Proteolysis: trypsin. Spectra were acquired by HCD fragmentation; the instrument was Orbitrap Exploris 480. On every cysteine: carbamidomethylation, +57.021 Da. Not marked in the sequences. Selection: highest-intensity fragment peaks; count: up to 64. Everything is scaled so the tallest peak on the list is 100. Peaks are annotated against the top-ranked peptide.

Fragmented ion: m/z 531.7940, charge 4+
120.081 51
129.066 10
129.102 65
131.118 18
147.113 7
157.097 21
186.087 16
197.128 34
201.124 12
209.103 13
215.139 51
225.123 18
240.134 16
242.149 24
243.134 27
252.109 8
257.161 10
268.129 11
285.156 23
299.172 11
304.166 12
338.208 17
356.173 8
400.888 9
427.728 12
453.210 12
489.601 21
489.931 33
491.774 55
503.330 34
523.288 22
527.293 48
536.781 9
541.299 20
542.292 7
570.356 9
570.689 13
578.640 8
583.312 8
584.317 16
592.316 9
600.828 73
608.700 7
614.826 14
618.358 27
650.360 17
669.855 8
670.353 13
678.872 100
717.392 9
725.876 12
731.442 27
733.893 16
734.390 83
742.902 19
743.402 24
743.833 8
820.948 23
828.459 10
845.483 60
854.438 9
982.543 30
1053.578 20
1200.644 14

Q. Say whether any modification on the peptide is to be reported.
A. No.

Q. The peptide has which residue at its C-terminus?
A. The residue is lysine (K).

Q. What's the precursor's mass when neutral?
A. From (m/z − 1.00728) × 4 we get 2123.147 Da.

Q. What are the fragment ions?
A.
m/z 120.08: immonium F
m/z 129.10: y1-H2O
m/z 147.11: y1
m/z 157.10: internal GV
m/z 186.09: internal QG
m/z 201.12: internal SL
m/z 209.10: internal AH
m/z 215.14: a2
m/z 225.12: b2-H2O
m/z 242.15: internal LQ
m/z 243.13: b2
m/z 252.11: internal HN
m/z 285.16: internal QGV
m/z 299.17: internal LQG
m/z 304.17: internal GVF
m/z 338.21: b3-H2O
m/z 356.17: internal FAH
m/z 400.89: y10+++
m/z 491.77: y8++
m/z 503.33: y4
m/z 523.29: b5-H2O
m/z 527.29: y9++
m/z 541.30: b5
m/z 592.32: y10-NH3++
m/z 600.83: y10++
m/z 618.36: y5
m/z 650.36: y11++
m/z 678.87: y12++
m/z 731.44: y6
m/z 733.89: y13-H2O++
m/z 734.39: y13-NH3++
m/z 742.90: y13++
m/z 743.40: y13++ iso1
m/z 820.95: y15++
m/z 828.46: y7-NH3
m/z 845.48: y7
m/z 982.54: y8
m/z 1053.58: y9
m/z 1200.64: y10

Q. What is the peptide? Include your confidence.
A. ELLQGVQGVFAHNLDSLRK (almost certain, 99%)

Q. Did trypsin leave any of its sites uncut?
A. 1, namely after R18.

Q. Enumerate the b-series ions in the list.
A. b2 and b5.

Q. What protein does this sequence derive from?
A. Dynactin subunit 2 isoform X1 (LOC113502115, A0A7E5WGN2), residues 337 to 355.